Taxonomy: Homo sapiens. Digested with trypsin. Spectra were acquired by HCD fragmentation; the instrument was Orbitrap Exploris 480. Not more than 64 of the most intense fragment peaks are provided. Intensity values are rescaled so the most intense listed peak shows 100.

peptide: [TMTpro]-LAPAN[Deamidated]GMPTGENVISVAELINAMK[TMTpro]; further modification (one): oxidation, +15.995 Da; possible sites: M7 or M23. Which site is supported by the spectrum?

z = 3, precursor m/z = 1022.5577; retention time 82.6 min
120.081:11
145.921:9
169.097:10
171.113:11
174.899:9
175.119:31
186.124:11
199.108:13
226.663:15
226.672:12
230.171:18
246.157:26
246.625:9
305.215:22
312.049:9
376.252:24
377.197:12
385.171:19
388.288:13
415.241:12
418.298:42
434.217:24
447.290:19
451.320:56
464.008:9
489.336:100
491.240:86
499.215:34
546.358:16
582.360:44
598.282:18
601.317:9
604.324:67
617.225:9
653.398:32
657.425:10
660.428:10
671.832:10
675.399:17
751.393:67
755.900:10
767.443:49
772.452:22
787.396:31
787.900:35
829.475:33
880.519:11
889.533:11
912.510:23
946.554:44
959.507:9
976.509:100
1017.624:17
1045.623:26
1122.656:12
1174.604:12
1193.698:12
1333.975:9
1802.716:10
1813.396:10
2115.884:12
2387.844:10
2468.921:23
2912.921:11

The modification is located at M7, i.e. [TMTpro]-LAPAN[Deamidated]GM[Oxidation]PTGENVISVAELINAMK[TMTpro]. Evidence: y2 at 582.360, y4 at 767.443 and b7 at 976.509. Fits M7. Does not fit M23.

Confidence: almost certain
Fragment matches:
- b2, 489.336
- b7, 976.509
- y1, 451.320
- y4, 767.443
- y2, 582.360
- b1, 418.298
- PTGEN internal, 499.215
- b6, 829.475
- y3, 653.398
- b7-64, 912.510
- b5, 772.452
- intact tag, 305.215
- PTGE internal, 385.171
- PTGENV internal, 598.282
- y7, 1122.656
- y8, 1193.698
- b9, 1174.604
- y5, 880.519
- b4, 657.425